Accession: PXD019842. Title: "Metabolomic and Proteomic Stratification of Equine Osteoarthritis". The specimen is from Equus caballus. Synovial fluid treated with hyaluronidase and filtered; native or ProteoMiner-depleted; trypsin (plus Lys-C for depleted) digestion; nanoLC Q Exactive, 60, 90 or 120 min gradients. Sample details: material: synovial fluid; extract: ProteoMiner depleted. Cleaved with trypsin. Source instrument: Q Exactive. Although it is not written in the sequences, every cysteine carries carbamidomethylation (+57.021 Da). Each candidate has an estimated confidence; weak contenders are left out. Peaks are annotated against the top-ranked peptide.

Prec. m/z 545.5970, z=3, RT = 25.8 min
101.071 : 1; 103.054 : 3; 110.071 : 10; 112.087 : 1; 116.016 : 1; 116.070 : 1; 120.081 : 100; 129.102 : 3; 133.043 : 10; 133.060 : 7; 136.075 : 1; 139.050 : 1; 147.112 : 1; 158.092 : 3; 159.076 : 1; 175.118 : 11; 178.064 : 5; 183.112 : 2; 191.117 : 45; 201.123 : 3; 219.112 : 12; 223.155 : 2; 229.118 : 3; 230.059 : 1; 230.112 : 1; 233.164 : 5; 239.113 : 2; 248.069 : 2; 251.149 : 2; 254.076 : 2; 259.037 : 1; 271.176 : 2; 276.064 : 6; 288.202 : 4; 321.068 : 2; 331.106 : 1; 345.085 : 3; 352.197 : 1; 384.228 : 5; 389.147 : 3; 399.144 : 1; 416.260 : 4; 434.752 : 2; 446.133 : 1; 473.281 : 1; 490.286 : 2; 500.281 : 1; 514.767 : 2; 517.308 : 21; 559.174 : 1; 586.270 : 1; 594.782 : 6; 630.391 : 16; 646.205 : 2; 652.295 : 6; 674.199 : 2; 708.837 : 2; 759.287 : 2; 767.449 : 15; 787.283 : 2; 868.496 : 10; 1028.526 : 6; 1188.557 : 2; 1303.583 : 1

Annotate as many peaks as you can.
120.08 [Imm-F], 191.12 [a2], 517.31 [y4], 630.39 [y5], 767.45 [y6], 219.11 [b2], 175.12 [y1], 133.04 [Imm-C(cam)], 868.50 [y7], 110.07 [Imm-H], 652.30 [y10^2], 1028.53 [y8], 594.78 [y9^2], 276.06 [internal DC], 384.23 [y6^2], 288.20 [y2], 416.26 [y3], 389.15 [internal LDC], 201.12 [internal LD-28], 229.12 [internal LD], 158.09 [y1-17], 514.77 [y8^2], 271.18 [y2-17], 223.16 [internal HI-28], 708.84 [y11^2], 239.11 [internal TH], 321.07 [internal CC], 248.07 [internal DC-28], 251.15 [internal HI], 1188.56 [y9], 434.75 [y7^2], 230.11 [internal TQ], 586.27 [y9-17^2], 559.17 [internal CCTH], 500.28 [y4-17], 352.20 [internal THI], 399.14 [internal CTH], 1303.58 [y10], 112.09 [Imm-R-17], 101.07 [Imm-Q]

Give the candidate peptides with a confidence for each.
AFLDCCTHITQLR
Probability: 0.99
Alternative assignments: none

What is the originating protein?
Complement C3 (C3, A0A9L0RG95), residues 796 to 808.

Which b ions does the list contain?
b2.

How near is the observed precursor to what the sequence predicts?
The mass error is -0.8 ppm, as the calculated m/z is 545.5974.